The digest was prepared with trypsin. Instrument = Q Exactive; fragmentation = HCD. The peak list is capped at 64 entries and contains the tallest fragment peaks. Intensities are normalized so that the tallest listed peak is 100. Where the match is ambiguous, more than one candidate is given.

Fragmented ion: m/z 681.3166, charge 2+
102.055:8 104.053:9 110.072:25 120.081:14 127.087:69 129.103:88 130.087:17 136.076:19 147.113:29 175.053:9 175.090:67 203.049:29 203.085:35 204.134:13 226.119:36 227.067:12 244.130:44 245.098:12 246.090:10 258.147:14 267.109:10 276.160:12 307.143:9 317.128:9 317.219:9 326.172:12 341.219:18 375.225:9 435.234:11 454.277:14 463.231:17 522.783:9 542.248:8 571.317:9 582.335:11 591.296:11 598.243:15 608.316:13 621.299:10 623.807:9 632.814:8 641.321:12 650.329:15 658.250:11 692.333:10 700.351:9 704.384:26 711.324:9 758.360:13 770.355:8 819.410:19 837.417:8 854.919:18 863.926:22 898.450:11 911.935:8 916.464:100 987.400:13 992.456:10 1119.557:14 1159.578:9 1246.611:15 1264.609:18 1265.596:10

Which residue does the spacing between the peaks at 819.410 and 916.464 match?
The gap equals 97.054 and corresponds to proline (P), which has a residue mass of 97.053.

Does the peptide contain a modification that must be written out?
Yes. Modification entry: acetylation on the N-terminus and carbamidomethylation on C1.

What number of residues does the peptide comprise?
Length: 11 residues.

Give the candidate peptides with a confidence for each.
(+42.01)-C(+57.02)DKPDLSEVEK (very strong, 99%)

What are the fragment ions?
102.055 is E immonium; 129.103 is y1-H2O+; 130.087 is y1-NH3+; 147.113 is y1+; 175.053 is a1+; 203.049 is b1+; 258.147 is y2-H2O+; 326.172 is internal PDL; 375.225 is y3+; 522.783 is y9++; 542.248 is internal PDLSE; 591.296 is y5+; 658.250 is b5+; 704.384 is y6+; 819.410 is y7+; 898.450 is y8-H2O+; 916.464 is y8+; 1159.578 is y10+

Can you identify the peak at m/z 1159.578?
The peak at m/z 1159.578 belongs to y10+, i.e. the last 10 residues (DKPDLSEVEK), charge 1+.

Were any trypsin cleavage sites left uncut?
Zero.